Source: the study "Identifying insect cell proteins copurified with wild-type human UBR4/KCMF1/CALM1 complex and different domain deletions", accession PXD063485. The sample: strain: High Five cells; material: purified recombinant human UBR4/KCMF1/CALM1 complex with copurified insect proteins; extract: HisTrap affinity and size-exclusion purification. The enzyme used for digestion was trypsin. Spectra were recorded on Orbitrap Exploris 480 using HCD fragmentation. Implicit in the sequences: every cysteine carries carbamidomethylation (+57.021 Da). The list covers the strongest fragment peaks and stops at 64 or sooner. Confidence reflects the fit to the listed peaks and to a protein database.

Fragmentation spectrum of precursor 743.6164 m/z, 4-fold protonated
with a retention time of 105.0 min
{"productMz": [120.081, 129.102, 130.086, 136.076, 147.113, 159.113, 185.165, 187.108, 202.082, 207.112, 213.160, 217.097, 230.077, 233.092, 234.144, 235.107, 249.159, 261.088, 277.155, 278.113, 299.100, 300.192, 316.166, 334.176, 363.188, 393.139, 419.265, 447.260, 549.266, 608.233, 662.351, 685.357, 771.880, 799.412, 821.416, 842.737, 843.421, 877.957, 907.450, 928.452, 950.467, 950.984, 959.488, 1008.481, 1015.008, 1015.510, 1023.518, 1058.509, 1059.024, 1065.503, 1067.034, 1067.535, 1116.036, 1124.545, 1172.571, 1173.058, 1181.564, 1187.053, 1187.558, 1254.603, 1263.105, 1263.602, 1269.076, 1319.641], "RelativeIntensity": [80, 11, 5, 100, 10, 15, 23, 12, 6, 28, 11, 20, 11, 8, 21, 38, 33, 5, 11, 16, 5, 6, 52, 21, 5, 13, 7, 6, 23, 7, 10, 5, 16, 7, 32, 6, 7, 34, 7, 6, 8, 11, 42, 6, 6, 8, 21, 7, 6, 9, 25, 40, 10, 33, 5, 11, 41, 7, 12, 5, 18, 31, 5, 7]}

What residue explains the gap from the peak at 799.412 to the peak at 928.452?
Between the peaks lies a gap of 129.040, matching glutamate (E), for which the residue mass is 129.043.

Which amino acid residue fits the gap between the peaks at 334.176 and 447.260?
Gap 113.084: leucine or isoleucine (L/I), residue mass 113.084.

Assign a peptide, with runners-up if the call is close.
- FSVLYNDSQYIVTRVEEEHLWESK | 99%

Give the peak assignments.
{"120.081": "immonium F", "129.102": "y1-H2O", "130.086": "y1-NH3", "136.076": "immonium Y", "147.113": "y1", "159.113": "internal SV-CO", "185.165": "internal VL-CO", "187.108": "internal SV", "202.082": "internal ND-CO", "207.112": "a2", "213.160": "internal VL", "217.097": "b2-H2O", "230.077": "internal ND", "234.144": "y2", "235.107": "b2", "249.159": "internal LY-CO", "277.155": "internal LY", "278.113": "internal YN", "300.192": "internal SVL", "316.166": "b3-H2O", "334.176": "b3", "363.188": "y3", "393.139": "internal YND", "419.265": "a4", "447.260": "b4", "549.266": "y4", "662.351": "y5", "771.880": "y12++", "799.412": "y6", "821.416": "y13++", "877.957": "y14++", "928.452": "y7", "950.984": "y15-NH3++", "959.488": "y15++", "1015.008": "y16-NH3++", "1015.510": "y16-NH3++ isotope", "1023.518": "y16++", "1067.034": "y17++", "1067.535": "y17++ isotope", "1116.036": "y18-NH3++", "1124.545": "y18++", "1172.571": "y19-H2O++", "1173.058": "y19-NH3++", "1181.564": "y19++", "1263.105": "y20++", "1263.602": "y20++ isotope", "1319.641": "y21++"}

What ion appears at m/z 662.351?
You are looking at y5 at m/z 662.351, which corresponds to the last 5 residues (LWESK), charge 1+.

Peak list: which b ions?
b2, b3 and b4.